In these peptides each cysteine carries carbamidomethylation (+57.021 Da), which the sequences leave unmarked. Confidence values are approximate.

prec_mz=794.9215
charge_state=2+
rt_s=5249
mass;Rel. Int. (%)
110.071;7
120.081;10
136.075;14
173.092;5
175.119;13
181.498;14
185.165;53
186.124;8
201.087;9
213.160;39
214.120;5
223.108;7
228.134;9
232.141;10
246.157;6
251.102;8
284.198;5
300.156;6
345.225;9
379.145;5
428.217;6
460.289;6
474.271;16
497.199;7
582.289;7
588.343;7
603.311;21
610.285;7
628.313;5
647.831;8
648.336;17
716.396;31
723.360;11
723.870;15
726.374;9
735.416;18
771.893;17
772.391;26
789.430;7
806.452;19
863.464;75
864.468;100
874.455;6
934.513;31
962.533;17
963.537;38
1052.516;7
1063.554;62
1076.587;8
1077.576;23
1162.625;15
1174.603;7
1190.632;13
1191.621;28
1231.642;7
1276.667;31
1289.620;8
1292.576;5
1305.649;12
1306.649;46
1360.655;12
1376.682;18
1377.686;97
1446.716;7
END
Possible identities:
1. VLADNNVFLEELGR	99%
Elemental formula: C70H113N19O23
Error: +1.7 ppm
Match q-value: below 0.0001
Source protein: Signal recognition particle 14 kDa protein (TGME49_256050, A0A125YZB6)
Protein positions: 2-15
Precursor neutral mass: 1587.828 Da
Identified fragments: {"863.464": "y7", "185.165": "a2", "213.160": "b2", "716.396": "y6", "603.311": "y5", "1376.682": "y12", "962.533": "y8", "474.271": "y4", "175.119": "y1", "1305.649": "y11", "232.141": "y2", "120.081": "immonium F", "345.225": "y3", "726.374": "b7", "610.285": "b6-NH3", "300.156": "internal LAD", "284.198": "b3"}

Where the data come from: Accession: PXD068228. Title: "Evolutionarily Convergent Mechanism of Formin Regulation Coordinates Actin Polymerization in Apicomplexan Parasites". Source species: Toxoplasma gondii ME49. Conditions of this sample: strain: ME49; extract: in-gel tryptic digest. Peptides were generated by digestion with trypsin. The spectra were recorded on Orbitrap Eclipse.